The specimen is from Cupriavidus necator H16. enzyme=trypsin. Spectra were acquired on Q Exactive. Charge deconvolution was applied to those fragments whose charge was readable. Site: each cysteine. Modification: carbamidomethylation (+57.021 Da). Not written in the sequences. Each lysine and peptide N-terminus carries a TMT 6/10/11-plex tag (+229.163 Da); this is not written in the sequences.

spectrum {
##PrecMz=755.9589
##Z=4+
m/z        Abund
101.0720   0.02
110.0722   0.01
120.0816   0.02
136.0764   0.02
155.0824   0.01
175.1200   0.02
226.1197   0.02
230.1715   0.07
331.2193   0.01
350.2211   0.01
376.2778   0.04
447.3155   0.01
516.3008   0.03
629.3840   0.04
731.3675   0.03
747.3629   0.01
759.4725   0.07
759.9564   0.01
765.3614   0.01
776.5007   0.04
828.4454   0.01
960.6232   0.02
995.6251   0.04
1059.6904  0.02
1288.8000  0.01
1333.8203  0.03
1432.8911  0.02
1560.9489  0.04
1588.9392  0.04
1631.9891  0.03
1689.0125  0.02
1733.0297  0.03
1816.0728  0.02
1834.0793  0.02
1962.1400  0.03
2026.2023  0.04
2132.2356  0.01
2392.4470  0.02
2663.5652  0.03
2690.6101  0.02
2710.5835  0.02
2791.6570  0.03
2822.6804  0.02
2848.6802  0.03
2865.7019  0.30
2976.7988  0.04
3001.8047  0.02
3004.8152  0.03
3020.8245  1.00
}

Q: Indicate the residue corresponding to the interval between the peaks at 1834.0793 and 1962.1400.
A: A difference of 128.0607 is observed; it matches glutamine (Q), residue mass 128.0586.

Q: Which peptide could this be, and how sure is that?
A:
#1 TANLPLRPGAIVAGATTQVAIPFRK 99%

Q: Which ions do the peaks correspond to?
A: [(376.2778, "y1"), (776.5007, "y4"), (960.6232, "y6"), (1059.6904, "y7"), (1288.8000, "y9"), (1588.9392, "y13"), (2026.2023, "y18"), (2392.4470, "y21"), (2690.6101, "y24"), (331.2193, "b1"), (516.3008, "b3"), (629.3840, "b4"), (995.6251, "b7"), (1333.8203, "b11"), (1432.8911, "b12"), (1560.9489, "b14"), (1631.9891, "b15"), (1733.0297, "b16"), (1834.0793, "b17"), (1962.1400, "b18"), (2132.2356, "b20"), (759.4725, "y4-NH3"), (1816.0728, "b17-H2O"), (3020.8245, "precursor"), (226.1197, "int PGA"), (101.0720, "imm. Q"), (120.0816, "imm. F"), (230.1715, "intact tag")]

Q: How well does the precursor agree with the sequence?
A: Theoretical m/z 755.9589; mass error 0.0 ppm.